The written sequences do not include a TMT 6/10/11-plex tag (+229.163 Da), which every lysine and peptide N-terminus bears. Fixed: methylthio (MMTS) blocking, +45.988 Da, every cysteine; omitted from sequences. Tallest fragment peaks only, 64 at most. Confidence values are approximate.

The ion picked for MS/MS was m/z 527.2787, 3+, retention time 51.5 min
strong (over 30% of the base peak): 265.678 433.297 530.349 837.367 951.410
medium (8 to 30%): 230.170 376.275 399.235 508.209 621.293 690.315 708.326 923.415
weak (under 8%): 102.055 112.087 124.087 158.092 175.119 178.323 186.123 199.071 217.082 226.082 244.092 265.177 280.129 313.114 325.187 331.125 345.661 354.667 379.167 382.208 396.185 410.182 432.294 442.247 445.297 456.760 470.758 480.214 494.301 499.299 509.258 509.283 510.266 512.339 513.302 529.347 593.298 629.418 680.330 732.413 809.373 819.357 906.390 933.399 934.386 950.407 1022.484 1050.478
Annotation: 102.055 immonium E, 199.071 internal SE-H2O, 217.082 internal SE, 226.082 internal EN-H2O, 230.170 whole tag, 244.092 internal EN, 265.678 y3 2+, 313.114 internal SEN-H2O, 331.125 internal SEN, 376.275 y1, 379.167 b1, 433.297 y2, 480.214 a2, 508.209 b2, 512.339 y3-H2O, 530.349 y3, 593.298 a3, 621.293 b3, 629.418 y4, 680.330 a4, 690.315 b4-H2O, 708.326 b4, 809.373 a5, 819.357 b5-H2O, 837.367 b5, 923.415 a6, 933.399 b6-H2O, 934.386 b6-NH3, 951.410 b6, 1022.484 a7, 1050.478 b7
Plausible peptides:
1. CEISENVPGK (0.99)
Modified residues: only the fixed ones | Elemental formula: C61[13C]8H116N14[15N]2O21S2 | Calculated mass: 1578.8151 Da | Bond coverage: 9 of 9 | From protein: Myosin-binding protein C, slow-type (Mybpc1, A0A571BEN1) | Taxon: Mus musculus

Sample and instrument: This one is from Mus musculus. Recorded for this sample: strain: C57BL/6J; material: quadriceps muscle; extract: TiO2 phosphopeptide enrichment (acetyl-lysine flow-through); sex: female; mixed groups: young, aged, aged + Corylin, pooled reference. The peptides result from digestion with trypsin. Source instrument: Orbitrap Fusion Lumos.